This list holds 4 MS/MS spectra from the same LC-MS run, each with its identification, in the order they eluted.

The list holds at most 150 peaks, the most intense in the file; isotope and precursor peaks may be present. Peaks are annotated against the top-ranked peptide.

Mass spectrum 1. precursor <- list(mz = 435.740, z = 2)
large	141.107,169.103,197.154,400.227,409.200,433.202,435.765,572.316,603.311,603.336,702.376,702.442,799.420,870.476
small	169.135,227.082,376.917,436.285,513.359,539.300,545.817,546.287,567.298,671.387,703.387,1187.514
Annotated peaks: 433.202 y3 | 546.287 y4 | 603.311 y5 | 702.376 y6 | 799.420 y7 | 400.227 y7(2+) | 169.103 b2 | 567.298 b6 | 141.107 a2 | 870.476 p | 703.387 y6 13C
Best match: APVGIEER (confidence 0.99)
Mods: none
Calculated monoisotopic mass: 869.4607 Da
Explained intensity: 68%

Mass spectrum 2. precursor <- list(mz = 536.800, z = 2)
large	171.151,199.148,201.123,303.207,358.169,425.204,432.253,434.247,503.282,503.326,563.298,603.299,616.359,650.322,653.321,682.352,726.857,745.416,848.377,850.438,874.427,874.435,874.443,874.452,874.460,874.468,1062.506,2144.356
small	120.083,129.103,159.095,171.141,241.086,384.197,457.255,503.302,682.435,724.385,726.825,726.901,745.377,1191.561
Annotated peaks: 303.207 y3 | 432.253 y4 | 503.282 y5 | 616.359 y6 | 745.416 y7 | 874.452 y8 | 199.148 b2 | 129.103 y1-18 | 171.151 a2 | 358.169 int. VEE
Best match: VVEEIAEGVK (confidence 0.99)
Mods: none
Calculated monoisotopic mass: 1071.5812 Da
Explained intensity: 34%
Further peaks fit a co-eluting peptide: SAFSRPDSLSEATSR, charge 3, m/z 537.60; its peaks: 434.247 y4 | 650.322 y6 | 850.438 y8 | 1062.506 y10

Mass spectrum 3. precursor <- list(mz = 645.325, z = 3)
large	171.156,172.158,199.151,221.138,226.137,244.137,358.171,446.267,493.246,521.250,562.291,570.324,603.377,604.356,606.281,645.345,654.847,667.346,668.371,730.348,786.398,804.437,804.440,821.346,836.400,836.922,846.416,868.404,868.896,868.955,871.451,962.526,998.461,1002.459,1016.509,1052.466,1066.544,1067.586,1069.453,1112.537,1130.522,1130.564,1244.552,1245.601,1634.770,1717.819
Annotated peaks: 667.346 y5 | 1130.522 y9 | 1244.552 y10 | 1634.770 y13 | 868.404 y14(2+) | 199.151 b2 | 562.291 b5 | 804.437 b7 | 1016.509 b9 | 1130.564 b10 | 1066.544 y9-64 | 1717.819 y14-18 | 786.398 b7-18 | 998.461 b9-18 | 1112.537 b10-18 | 171.156 a2 | 358.171 int. DKN | 521.250 int. PYLM(+15.99) | 868.896 y14(2+) 13C
Best match: VVTFDKNPDNHPYLM(+15.99)K (confidence 0.99)
Mods: oxidation on M15
Calculated monoisotopic mass: 1932.9404 Da
Explained intensity: 46%

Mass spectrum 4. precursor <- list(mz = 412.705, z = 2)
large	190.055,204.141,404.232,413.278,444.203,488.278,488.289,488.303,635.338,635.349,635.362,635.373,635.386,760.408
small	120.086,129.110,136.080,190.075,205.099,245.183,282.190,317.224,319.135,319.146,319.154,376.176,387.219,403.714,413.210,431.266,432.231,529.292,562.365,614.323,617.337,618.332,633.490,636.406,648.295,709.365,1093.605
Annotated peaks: 204.141 y2 | 317.224 y3 | 431.266 y4 | 488.278 y5 | 635.349 y6 | 190.055 b1 | 618.332 y6-17 | 403.714 p-18(2+) | 319.146 int. FGN | 432.231 int. FGNI
Best match: (+42.01)-M(+15.99)FGNIGK (confidence 0.99)
Mods: acetylation on the N-terminus and oxidation on M1
Calculated monoisotopic mass: 823.3898 Da
Explained intensity: 35%

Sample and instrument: Species listed for the study: Arabidopsis thaliana and Zea mays. The study compares the proteomes of ER and Golgi membranes isolated by flotation centrifugation from etiolated maize coleoptiles and young Arabidopsis leaves, focusing on cell wall synthesis enzymes. Maize Golgi membranes were further separated by free-flow electrophoresis into fractions to examine how the proteins are distributed across them. The protease used was trypsin. Note that the instrument was TripleTOF 5600.